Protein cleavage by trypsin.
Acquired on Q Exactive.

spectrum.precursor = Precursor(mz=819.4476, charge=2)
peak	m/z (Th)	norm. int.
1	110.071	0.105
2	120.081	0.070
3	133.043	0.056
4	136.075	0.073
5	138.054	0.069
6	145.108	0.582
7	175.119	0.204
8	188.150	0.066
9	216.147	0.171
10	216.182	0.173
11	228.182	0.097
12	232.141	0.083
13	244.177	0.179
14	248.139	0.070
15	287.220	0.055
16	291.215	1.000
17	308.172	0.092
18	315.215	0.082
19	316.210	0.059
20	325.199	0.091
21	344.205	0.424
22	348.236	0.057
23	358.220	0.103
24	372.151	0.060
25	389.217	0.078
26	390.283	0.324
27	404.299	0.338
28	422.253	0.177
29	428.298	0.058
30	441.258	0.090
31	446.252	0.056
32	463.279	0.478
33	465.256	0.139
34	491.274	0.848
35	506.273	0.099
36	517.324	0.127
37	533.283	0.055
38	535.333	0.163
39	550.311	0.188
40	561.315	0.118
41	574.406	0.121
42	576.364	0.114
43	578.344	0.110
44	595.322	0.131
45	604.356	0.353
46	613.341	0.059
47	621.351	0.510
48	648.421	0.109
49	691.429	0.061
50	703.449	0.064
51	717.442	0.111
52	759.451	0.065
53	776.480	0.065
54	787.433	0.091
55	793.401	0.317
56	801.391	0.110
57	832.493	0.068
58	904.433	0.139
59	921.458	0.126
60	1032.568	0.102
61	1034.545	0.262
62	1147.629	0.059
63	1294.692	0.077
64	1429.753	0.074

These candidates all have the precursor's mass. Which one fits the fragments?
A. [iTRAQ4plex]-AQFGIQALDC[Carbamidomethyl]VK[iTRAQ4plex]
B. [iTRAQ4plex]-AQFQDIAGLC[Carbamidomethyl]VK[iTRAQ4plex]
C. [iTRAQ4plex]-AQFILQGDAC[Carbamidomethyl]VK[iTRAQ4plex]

[iTRAQ4plex]-AQFILQGDAC[Carbamidomethyl]VK[iTRAQ4plex] (C).

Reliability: 0.99
Peaks accounted for: F immonium 120.081; C(cam) immonium 133.043; tag ion 145.108; a1 188.150; b1 216.147; y1 291.215; a2 316.210; b2 344.205; internal QGDA 372.151; internal QFI 389.217; y2 390.283; a3 463.279; b3 491.274; y3-NH3 533.283; y3 550.311; a4 576.364; b4 604.356; y4 621.351; b5 717.442; y6 793.401; y7-NH3 904.433; y7 921.458; y8 1034.545; y9 1147.629; y10 1294.692